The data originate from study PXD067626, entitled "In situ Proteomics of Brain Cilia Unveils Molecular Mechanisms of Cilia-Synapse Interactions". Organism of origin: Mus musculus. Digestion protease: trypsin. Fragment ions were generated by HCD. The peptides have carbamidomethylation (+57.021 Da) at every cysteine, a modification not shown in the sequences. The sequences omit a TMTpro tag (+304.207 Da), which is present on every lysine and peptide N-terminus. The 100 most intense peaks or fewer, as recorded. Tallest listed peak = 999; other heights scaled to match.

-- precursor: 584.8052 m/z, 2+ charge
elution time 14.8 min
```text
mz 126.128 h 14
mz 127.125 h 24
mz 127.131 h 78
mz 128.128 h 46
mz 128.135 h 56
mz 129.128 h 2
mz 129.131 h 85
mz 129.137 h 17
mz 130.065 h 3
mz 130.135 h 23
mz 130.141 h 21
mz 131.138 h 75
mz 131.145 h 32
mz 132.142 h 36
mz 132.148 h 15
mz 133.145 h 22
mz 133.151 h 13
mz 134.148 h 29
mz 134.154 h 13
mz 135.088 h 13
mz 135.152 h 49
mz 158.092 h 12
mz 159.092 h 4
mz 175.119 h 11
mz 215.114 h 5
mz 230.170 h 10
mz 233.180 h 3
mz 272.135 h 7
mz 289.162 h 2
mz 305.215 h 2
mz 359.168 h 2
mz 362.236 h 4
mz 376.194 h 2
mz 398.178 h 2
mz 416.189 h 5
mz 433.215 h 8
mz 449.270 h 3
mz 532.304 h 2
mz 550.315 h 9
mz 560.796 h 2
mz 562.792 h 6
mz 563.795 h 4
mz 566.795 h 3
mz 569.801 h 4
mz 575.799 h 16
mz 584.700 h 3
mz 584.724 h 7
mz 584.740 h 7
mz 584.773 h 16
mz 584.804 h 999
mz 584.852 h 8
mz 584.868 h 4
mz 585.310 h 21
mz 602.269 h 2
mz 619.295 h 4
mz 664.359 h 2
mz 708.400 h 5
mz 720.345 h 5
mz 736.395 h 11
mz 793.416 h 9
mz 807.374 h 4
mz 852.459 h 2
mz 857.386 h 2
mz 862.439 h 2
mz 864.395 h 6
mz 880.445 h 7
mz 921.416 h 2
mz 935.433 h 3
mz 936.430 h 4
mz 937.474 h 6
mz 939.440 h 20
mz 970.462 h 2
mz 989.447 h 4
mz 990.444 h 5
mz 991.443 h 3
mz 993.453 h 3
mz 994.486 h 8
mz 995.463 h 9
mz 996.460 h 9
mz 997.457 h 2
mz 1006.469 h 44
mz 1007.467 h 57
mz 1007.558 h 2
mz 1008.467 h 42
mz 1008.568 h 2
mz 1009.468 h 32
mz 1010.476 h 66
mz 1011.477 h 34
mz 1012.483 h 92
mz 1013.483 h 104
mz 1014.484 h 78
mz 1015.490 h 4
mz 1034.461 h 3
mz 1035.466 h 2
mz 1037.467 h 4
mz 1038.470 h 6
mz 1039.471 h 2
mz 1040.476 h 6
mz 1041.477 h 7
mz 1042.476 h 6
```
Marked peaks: 175.119 -> y1, 289.162 -> y3, 376.194 -> y4, 433.215 -> y5, 619.295 -> y6, 720.345 -> y7, 807.374 -> y8, 362.236 -> b1, 449.270 -> b2, 550.315 -> b3, 736.395 -> b4, 793.416 -> b5, 880.445 -> b6, 937.474 -> b7, 994.486 -> b8, 158.092 -> y1-NH3, 215.114 -> y2-NH3, 272.135 -> y3-NH3, 359.168 -> y4-NH3, 416.189 -> y5-NH3, 602.269 -> y6-NH3, 532.304 -> b3-H2O, 862.439 -> b6-H2O, 708.400 -> a4, 852.459 -> a6, 575.799 -> p-H2O^2, 584.804 -> p^2, 159.092 -> W immonium, 305.215 -> cleaved tag, 126.128 -> tag reporter, 127.125 -> tag reporter, 127.131 -> tag reporter, 128.128 -> tag reporter, 128.135 -> tag reporter, 129.128 -> tag reporter, 129.131 -> tag reporter, 129.137 -> tag reporter, 130.135 -> tag reporter, 130.141 -> tag reporter, 131.138 -> tag reporter, 131.145 -> tag reporter, 132.142 -> tag reporter, 132.148 -> tag reporter, 133.145 -> tag reporter, 133.151 -> tag reporter, 134.148 -> tag reporter, 134.154 -> tag reporter, 135.152 -> tag reporter, 585.310 -> p^2+i
Proposed peptide: GSTWGSGGR (prob. 99%)
Modifications: only the fixed ones | Molecular formula: C43[13C]7H78N14[15N]2O16 | Calculated monoisotopic mass: 1167.5957 Da | Error: +0.1 ppm | Intensity explained: 70% | Measured neutral mass: 1167.596 Da